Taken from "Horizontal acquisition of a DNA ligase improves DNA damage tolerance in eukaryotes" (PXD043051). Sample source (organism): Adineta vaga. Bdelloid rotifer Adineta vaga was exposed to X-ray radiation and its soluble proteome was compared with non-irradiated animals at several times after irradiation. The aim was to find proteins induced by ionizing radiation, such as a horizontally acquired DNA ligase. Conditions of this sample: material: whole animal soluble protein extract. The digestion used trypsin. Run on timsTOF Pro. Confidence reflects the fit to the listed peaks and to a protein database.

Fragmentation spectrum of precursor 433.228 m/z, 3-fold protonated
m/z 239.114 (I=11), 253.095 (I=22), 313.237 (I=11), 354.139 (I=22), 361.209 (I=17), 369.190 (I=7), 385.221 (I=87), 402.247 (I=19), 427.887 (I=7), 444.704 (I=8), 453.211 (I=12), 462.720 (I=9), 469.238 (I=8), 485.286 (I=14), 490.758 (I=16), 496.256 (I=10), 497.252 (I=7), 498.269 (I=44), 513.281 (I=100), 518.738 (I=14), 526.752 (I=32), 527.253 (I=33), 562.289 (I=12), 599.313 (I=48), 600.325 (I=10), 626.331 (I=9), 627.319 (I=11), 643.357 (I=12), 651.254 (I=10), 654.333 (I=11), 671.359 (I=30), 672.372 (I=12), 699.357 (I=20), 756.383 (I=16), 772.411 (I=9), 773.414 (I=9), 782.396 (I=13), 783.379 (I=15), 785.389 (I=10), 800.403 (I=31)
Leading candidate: RLDQWTHDVK
Confidence: more likely than not
Observed mass: 1296.662 Da
Assignments:
- TH internal, 239.114
- HD internal, 253.095
- y3, 361.209
- b3, 385.221
- THDV internal, 453.211
- b7^2, 469.238
- a4, 485.286
- b4-17, 496.256
- y4, 498.269
- b4, 513.281
- b8^2, 526.752
- b8^2+i, 527.253
- y9-18^2, 562.289
- y5, 599.313
- b5, 699.357
- a6, 772.411
- b6-18, 782.396
- b6-17, 783.379
- y6, 785.389
- b6, 800.403